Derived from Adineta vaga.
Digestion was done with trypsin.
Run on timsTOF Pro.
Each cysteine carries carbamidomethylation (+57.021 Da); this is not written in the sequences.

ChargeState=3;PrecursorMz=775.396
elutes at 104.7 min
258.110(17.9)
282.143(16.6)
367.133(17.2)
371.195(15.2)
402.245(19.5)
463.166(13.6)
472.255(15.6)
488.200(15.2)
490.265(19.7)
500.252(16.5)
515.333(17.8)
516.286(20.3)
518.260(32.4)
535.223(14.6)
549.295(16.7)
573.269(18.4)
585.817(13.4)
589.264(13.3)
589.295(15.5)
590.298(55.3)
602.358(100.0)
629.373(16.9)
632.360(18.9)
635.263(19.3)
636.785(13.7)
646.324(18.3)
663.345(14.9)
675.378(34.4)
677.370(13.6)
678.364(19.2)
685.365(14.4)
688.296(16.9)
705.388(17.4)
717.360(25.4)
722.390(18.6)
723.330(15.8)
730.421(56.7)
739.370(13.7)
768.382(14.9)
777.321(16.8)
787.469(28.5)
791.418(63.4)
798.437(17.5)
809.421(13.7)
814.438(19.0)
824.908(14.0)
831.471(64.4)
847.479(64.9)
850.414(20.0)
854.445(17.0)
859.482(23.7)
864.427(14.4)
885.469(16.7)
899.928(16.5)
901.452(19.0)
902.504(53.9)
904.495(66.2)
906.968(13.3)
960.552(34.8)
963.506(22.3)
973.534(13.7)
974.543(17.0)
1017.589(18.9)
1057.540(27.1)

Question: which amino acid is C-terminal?
Arginine [R].

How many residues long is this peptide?
22 residues.

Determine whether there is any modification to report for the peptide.
No, there is none to report.

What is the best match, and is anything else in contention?
EVAAFAQFGSDLDAATQSLLNR
Confidence: 0.99
Could also be: none found

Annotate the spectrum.
258.110 (internal DAA) | 282.143 (b3-H2O) | 371.195 (b4) | 402.245 (y3) | 490.265 (a5) | 500.252 (b5-H2O) | 515.333 (y4) | 518.260 (b5) | 589.295 (b6) | 602.358 (y5) | 717.360 (b7) | 730.421 (y6) | 814.438 (y7-NH3) | 831.471 (y7) | 864.427 (b8) | 885.469 (y8-NH3) | 902.504 (y8) | 973.534 (y9)

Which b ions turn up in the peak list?
b4, b5, b6, b7 and b8.

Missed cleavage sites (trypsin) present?
None present.

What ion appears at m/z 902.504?
The peak at m/z 902.504 comes from y8, that is, the last 8 residues (ATQSLLNR), charge 1+.

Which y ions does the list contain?
y3, y4, y5, y6, y7, y8 and y9.